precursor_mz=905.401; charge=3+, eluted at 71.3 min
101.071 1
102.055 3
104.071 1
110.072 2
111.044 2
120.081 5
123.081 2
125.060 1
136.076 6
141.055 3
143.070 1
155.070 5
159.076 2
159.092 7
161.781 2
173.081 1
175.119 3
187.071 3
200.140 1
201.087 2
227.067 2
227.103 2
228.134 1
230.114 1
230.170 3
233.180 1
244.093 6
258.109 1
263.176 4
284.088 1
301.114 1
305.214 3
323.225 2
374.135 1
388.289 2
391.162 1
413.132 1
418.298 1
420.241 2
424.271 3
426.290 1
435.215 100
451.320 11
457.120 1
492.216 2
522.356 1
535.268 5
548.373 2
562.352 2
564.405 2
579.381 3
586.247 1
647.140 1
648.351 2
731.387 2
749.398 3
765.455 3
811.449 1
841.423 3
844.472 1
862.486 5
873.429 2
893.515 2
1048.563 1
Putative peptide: [+304.2071]-DN[+0.9840]LTLWTSDTQGDEAEAGEGGEN, probability 0.90
Mods: a TMTpro tag on the N-terminus and deamidation on N2
Chemical formula: C105[13C]7H169N27[15N]2O49
Intensity explained: 18%
From protein: 14-3-3 protein zeta/delta (YWHAZ, P63104)
Residues: 223-245
Taxon: Homo sapiens
Measured neutral mass: 2713.181 Da
Peak labels: 101.07 = imm Q, 102.06 = imm E, 159.09 = imm W, 244.09 = y2-18, 301.11 = y3-18, 305.21 = cleaved tag, 420.24 = b1, 535.27 = b2, 648.35 = b3, 731.39 = b4-18, 749.40 = b4, 844.47 = b5-18, 862.49 = b5, 1048.56 = b6

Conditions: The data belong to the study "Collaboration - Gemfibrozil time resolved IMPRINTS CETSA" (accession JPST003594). Sample origin: Homo sapiens. The sample: strain: PC3; fraction: 5. The digestion used trypsin. Acquired on Q Exactive with HCD.